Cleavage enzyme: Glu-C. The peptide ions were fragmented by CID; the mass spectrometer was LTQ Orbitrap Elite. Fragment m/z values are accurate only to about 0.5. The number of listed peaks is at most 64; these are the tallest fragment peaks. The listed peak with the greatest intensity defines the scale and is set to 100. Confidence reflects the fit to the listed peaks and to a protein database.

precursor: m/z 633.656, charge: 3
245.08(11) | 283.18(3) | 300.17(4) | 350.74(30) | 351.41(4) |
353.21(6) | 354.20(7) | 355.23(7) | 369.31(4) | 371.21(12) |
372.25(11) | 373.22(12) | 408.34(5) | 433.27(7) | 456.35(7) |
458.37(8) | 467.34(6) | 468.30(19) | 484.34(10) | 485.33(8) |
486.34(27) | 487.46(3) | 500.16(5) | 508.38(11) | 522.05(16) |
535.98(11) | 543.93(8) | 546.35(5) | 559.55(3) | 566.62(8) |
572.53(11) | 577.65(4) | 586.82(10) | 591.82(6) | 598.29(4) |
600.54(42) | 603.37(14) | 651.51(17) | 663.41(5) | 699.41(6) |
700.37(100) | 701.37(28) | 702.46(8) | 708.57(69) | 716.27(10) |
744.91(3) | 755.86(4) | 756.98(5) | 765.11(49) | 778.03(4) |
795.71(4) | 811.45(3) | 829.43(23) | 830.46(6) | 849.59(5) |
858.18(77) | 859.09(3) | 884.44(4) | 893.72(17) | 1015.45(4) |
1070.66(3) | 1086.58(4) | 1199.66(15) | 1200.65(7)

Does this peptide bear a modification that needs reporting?
Yes, the peptide is modified: carbamidomethylation on C8.

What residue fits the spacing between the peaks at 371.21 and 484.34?
Subtraction gives 113.13, which matches the residue mass of leucine or isoleucine (L/I) (113.08).

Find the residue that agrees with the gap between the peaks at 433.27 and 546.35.
Subtraction gives 113.08, which matches the residue mass of leucine or isoleucine (L/I) (113.08).

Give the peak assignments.
350.74 -> y6++ | 353.21 -> b3-H2O | 371.21 -> b3 | 433.27 -> y3 | 484.34 -> b4 | 486.34 -> b8++ | 535.98 -> b9++ or y9-H2O++ | 546.35 -> y4 | 572.53 -> y14+++ | 598.29 -> b5 | 600.54 -> b10++ | 603.37 -> y5 | 651.51 -> y11++ | 699.41 -> y12-H2O++ | 700.37 -> y6 | 701.37 -> y6 isotope | 708.57 -> y12++ | 765.11 -> y13++ | 829.43 -> y7 | 830.46 -> y7 isotope | 858.18 -> y14++ | 893.72 -> y15++ | 1070.66 -> b9 | 1199.66 -> b10 | 1200.65 -> b10 isotope

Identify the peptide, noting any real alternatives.
IAWLNGRC(+57.02)VEPGIERE 0.99

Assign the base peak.
The ion y6 accounts for m/z 700.37: the last 6 residues (PGIERE), charge 1+.